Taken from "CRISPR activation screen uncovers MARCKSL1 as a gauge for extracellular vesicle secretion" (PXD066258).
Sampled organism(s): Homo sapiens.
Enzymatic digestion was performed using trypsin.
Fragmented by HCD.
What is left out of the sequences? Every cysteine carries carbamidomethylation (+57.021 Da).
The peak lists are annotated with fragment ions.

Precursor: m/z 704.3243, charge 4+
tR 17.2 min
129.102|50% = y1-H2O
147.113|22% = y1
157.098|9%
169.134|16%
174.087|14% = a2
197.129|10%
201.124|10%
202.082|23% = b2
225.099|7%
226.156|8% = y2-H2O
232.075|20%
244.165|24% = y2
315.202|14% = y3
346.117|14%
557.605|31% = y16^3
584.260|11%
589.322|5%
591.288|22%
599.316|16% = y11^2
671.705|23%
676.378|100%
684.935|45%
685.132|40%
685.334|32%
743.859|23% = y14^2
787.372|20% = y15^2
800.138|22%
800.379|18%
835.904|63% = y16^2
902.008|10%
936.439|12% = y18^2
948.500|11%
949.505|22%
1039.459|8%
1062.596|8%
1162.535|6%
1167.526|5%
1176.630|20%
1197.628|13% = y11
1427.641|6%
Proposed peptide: NSTGSQDGPVSNPSSSN(+0.98)SSQDSLHKAPK
Probability: 85%
Other contenders: something else, probability 15%
Modified residues: deamidation on N17 | Calculated mass: 2813.2700 Da | Error: -0.7 ppm | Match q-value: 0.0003 | Protein match: Liprin-alpha-1 (PPFIA1, Q13136) | Location: 772-799